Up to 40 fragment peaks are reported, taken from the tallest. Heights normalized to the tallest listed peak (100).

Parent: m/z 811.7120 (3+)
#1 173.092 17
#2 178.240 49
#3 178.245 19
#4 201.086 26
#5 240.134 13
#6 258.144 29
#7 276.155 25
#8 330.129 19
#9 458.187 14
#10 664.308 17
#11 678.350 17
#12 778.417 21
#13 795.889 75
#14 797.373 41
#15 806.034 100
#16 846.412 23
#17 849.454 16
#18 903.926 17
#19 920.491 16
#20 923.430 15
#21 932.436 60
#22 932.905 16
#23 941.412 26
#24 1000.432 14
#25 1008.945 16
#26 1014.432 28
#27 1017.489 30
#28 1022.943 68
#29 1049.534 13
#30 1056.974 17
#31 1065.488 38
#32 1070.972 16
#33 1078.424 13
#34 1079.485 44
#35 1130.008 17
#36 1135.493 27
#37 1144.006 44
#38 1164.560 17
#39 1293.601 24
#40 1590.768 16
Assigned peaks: none made
Proposed peptides: unidentified

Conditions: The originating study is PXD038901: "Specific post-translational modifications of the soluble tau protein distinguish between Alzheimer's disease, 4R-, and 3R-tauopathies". Organism: Homo sapiens. Sample details: material: post mortem brain cortex. The digest was prepared with trypsin. Note that the data were acquired on Orbitrap Fusion Lumos with HCD fragmentation.